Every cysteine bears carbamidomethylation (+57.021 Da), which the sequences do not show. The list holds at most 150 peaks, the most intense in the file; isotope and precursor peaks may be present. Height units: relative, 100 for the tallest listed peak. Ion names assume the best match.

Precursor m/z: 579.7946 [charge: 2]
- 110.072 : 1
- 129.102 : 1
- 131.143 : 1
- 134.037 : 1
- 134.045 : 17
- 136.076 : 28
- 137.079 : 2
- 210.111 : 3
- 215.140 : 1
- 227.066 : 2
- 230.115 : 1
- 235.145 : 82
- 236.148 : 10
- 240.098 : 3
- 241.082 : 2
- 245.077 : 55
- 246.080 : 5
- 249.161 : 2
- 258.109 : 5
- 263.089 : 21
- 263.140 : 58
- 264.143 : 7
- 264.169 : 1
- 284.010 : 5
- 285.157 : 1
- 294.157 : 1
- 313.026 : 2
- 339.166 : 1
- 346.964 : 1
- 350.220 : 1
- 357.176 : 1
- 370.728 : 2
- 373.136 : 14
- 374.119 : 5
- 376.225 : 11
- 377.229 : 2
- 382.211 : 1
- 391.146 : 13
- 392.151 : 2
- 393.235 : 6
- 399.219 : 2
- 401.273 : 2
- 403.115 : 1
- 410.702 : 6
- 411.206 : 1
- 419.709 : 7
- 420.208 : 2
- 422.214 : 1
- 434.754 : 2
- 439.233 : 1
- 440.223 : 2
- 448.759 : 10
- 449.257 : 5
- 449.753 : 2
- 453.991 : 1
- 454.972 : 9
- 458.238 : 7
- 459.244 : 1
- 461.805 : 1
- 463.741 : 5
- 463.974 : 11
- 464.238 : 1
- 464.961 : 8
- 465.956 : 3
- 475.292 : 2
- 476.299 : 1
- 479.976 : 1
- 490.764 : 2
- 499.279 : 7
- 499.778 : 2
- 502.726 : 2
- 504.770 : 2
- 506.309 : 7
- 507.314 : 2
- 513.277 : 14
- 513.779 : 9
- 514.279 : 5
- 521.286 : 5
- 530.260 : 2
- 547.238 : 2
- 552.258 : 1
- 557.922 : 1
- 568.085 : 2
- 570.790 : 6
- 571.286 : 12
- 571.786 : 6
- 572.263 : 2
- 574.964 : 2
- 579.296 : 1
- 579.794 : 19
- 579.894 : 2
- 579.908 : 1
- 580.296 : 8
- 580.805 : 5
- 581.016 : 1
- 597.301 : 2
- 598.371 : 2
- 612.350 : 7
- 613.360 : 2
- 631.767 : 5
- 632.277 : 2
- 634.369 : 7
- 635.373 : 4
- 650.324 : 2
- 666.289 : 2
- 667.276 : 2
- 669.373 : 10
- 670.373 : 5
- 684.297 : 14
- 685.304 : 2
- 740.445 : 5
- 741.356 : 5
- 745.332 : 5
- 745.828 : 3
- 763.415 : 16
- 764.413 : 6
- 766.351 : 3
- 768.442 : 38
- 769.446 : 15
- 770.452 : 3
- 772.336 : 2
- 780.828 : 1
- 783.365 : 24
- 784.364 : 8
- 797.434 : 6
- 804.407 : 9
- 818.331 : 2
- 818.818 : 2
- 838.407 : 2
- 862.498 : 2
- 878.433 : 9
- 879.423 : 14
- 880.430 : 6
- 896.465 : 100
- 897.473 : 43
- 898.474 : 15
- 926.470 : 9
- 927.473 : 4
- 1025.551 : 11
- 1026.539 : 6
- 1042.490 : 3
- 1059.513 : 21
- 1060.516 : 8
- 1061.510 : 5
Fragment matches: 134.045: y1, 263.089: y2, 391.146: y3, 547.238: y5, 684.297: y6, 783.365: y7, 1059.513: y9, 530.260: y9^2+, 263.140: b2, 376.225: b3, 475.292: b4, 612.350: b5, 669.373: b6, 768.442: b7, 448.759: b8^2+, 1025.551: b9, 513.277: b9^2+, 245.077: y2-18, 373.136: y3-18, 374.119: y3-17, 666.289: y6-18, 667.276: y6-17, 878.433: y8-18, 879.423: y8-17, 1042.490: y9-17, 235.145: a2, 740.445: a7, 570.790: prec-18^2+, 571.286: prec-17^2+, 579.794: prec^2+, 230.115: QE-28 internal, 240.098: QE-18 internal, 258.109: QE internal, 285.157: GVQ internal, 294.157: VHG internal, 339.166: VQE-18 internal, 350.220: IVH internal, 357.176: VQE internal, 422.214: HGVQ internal, 110.072: imm(H), 136.076: imm(Y), 137.079: imm(Y) M+1, 236.148: a2 M+1, 246.080: y2-18 M+1, 264.143: b2 M+1, 377.229: b3 M+1, 392.151: y3 M+1, 449.257: b8^2+ M+1, 513.779: b9^2+ M+1, 514.279: b9^2+ M+2, 571.786: prec-17^2+ M+1, 580.296: prec^2+ M+1, 670.373: b6 M+1, 685.304: y6 M+1, 769.446: b7 M+1, 770.452: b7 M+2, 784.364: y7 M+1, 880.430: y8-17 M+1, 1060.516: y9 M+1, 1061.510: y9 M+2
Candidate sequences:
1. VYIVHGVQED (confident)
PTMs: none | Molecular formula: C52H79N13O17 | Intensity explained: 61% | Backbone bonds with an ion: 9 of 9 | Protein: Exosome complex component RRP42 (EXOSC7, Q15024)

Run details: This one is from Homo sapiens. Tandem mass spectra were obtained by HCD.